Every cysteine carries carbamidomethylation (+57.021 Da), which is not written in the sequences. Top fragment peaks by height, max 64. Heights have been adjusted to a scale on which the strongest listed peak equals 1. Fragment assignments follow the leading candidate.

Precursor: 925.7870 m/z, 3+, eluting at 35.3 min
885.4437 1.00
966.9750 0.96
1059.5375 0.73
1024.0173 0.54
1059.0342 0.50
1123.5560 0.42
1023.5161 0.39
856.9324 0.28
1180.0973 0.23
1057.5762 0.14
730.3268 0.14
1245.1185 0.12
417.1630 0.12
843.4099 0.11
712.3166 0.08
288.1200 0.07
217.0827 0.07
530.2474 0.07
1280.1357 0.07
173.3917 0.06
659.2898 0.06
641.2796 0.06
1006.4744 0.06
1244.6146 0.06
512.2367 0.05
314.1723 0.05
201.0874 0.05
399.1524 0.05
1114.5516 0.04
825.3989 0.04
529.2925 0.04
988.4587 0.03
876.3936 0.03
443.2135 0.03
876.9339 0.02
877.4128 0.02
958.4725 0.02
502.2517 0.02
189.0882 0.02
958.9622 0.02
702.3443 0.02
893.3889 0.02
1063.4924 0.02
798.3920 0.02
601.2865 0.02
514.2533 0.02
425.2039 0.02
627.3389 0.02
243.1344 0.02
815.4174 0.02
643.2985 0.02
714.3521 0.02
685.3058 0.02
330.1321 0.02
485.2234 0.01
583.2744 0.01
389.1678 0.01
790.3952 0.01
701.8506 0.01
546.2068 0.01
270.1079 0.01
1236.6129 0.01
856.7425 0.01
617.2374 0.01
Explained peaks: a2 (189.0882); int. EA (201.0874); b2 (217.0827); int. EL (243.1344); b3-H2O (270.1079); b3 (288.1200); int. AEL (314.1723); int. EAE (330.1321); a4 (389.1678); b4-H2O (399.1524); b4 (417.1630); int. EAEL (443.2135); a5 (502.2517); b5-H2O (512.2367); y10++ (529.2925); b5 (530.2474); b6-H2O (641.2796); b6 (659.2898); y13++ (701.8506); b7-H2O (712.3166); b7 (730.3268); a8 (815.4174); b8-H2O (825.3989); b8 (843.4099); y16++ (856.9324); y17-NH3++ (876.9339); y17++ (885.4437); y18++ (966.9750); b9-H2O (988.4587); b9 (1006.4744); y19++ (1023.5161); y19++ iso1 (1024.0173); y10 (1057.5762); y20++ (1059.0342); y20++ iso1 (1059.5375); b10 (1063.4924); y21-H2O++ (1114.5516); y21++ (1123.5560); y22++ (1180.0973); y23++ (1244.6146); y23++ iso1 (1245.1185); y24++ (1280.1357)
Candidate: SEAELEALYGPNVTEDGIGGEEALRR
Est. probability: 90%
Runners-up: none
Modified residues: none; Matched intensity: 94%; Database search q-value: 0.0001; Protein: L-2,4-diaminobutyrate decarboxylase (ddc, A0A0D8FQK6); Organism: Ferrimicrobium acidiphilum; Neutral mass: 2774.339 Da; Order not shown by the fragments: S1-E2, P11-V13, T14-D16, G17-R26

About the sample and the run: Source species: Ferrimicrobium acidiphilum DSM 19497. Enzyme used for proteolysis: trypsin. Mass spectrometer Orbitrap Fusion, fragmentation HCD.